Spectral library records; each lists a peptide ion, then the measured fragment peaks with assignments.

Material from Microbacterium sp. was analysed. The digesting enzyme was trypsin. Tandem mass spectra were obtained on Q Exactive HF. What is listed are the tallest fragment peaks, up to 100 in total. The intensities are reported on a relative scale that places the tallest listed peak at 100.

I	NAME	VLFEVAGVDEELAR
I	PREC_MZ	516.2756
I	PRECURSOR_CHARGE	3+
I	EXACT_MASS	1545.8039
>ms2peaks
[116.0713]=4
[120.0811]=53 imm(F)
[120.0904]=2
[129.0665]=2 int. AG
[129.1025]=36 int. GV-CO
[130.0882]=2
[136.0763]=3
[143.1185]=3 int. VA-CO
[157.0979]=9 int. GV
[157.1346]=2
[158.0934]=9 y1-NH3+
[171.1135]=3 int. VA
[175.1190]=55 y1+
[181.0620]=3
[183.1138]=7
[185.0564]=4
[185.1649]=52 a2+
[185.1817]=2
[186.0909]=2
[187.1083]=3 int. VD-CO
[195.0764]=2
[199.0723]=3
[200.1401]=2
[201.1236]=8
[213.1598]=33 b2+
[215.1027]=6 int. VD
[217.0823]=24 int. DE-CO
[228.1341]=14 int. VAG
[229.1320]=11 y2-NH3+
[233.1666]=9 int. LF-CO
[241.0829]=3
[245.0771]=28 int. DE
[246.1560]=41 y2+
[246.1817]=2
[249.1235]=20 int. FE-CO
[261.1609]=10 int. LF
[270.1792]=3
[272.1262]=7 int. GVD
[277.1182]=54 int. FE
[282.1472]=3 int. EVA-H2O
[282.1805]=2
[299.2064]=2
[300.1565]=3 int. EVA
[313.2255]=2
[315.2074]=4
[327.2018]=3 int. VAGV
[339.1667]=3
[341.2198]=4
[342.2149]=8 b3-H2O+
[343.1631]=6 int. AGVD
[354.1660]=2
[356.1112]=3 int. DEE-H2O
[357.1799]=2 int. EVAG
[359.2401]=59 y3+
[360.2362]=11
[374.1210]=10 int. DEE
[376.1856]=22 int. FEV
[390.2019]=13 int. LFE
[410.2386]=2
[438.2384]=3
[444.2537]=7
[447.2216]=3 int. FEVA
[452.2491]=2
[456.2489]=2
[459.2288]=2
[461.2803]=3
[470.2738]=10 y4-H2O+
[471.2644]=3 b4-H2O+
[476.2555]=2
[488.2827]=63 y4+
[489.2749]=26 b4+
[504.2475]=3
[543.3232]=7
[546.2923]=2
[560.3185]=3
[570.3340]=2 b5-H2O+
[572.3112]=2
[588.3431]=4 b5+
[599.3166]=14 y5-H2O+
[600.3119]=2
[603.3060]=3
[617.3255]=61 y5+
[688.4046]=2 a7+
[714.3438]=12 y6-H2O+
[716.4041]=10 b7+
[732.3527]=100 y6+
[831.4222]=4 y7+
[870.4372]=3 y8-H2O+
[888.4423]=21 y8+
[959.4808]=17 y9+
[1058.5557]=7 y10+
Posterior probability: 99%

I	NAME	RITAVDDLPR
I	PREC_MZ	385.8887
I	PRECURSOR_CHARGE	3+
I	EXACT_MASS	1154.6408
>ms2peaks
[84.0817]=7
[86.0971]=100 imm(L/I)
[129.1027]=8
[155.0815]=6
[175.1197]=22 y1+
[187.1081]=5
[214.0287]=7
[226.0431]=7
[255.1438]=7 y2-NH3+
[272.1725]=20 y2+
[414.2820]=7 a4+
[442.2795]=32 b4+
[500.2820]=7 y4+
[615.3106]=10 y5+
[657.4301]=9
Posterior probability: 99%